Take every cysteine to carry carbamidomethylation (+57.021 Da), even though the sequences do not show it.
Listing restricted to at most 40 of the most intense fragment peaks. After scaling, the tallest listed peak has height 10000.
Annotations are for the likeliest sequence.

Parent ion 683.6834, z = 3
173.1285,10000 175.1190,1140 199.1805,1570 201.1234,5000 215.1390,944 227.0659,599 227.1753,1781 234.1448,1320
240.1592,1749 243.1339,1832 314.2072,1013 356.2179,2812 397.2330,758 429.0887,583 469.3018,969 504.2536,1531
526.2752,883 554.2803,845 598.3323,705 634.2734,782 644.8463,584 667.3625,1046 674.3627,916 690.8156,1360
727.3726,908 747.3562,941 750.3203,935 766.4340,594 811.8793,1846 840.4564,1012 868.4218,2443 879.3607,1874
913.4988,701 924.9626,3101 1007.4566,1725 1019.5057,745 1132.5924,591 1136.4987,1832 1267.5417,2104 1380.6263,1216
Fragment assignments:
y1 +R 175.1190
y4 +NSQ 504.2536
y6 +MD 750.3203
y7 +E 879.3607
y8 +K 1007.4566
y9 +E 1136.4987
y10 +M 1267.5417
y10++ 634.2734
y11 +L 1380.6263
y11++ 690.8156
y12++ +I 747.3562
y13++ +E 811.8793
y14++ +L 868.4218
y15++ +I 924.9626
b2 +TV 201.1234
b3 +I 314.2072
a2 173.1285
internal IL-CO 199.1805
internal LE-CO 215.1390
internal IL 227.1753
internal LE 243.1339
internal ILE 356.2179
internal ILEI 469.3018
Best hit: TVILEILMEKEMDNSQR (confidence 0.99)
Molecular formula: C86H149N23O30S2
Matched intensity: 77%
Bond coverage: 12 of 16
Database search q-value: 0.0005
From protein: Serine-protein kinase ATM (ATM, Q13315)
Residues: 2228-2244
Protein's organism: Homo sapiens
Order not fixed by the main ion series: T1-V2, M12-D13, N14-Q16

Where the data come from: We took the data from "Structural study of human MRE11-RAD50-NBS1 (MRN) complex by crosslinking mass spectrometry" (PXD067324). The material is from Homo sapiens. Sample conditions: material: purified recombinant MRN complex with ATM and DNA; strain: Expi293F (expression host); treatment: BS3 crosslinking with 80 bp dsDNA, ATP and ATM; extract: in-gel trypsin digest. Digestion: trypsin. The data come from Orbitrap Exploris 480. Charge deconvolution was applied to those fragments whose charge was readable.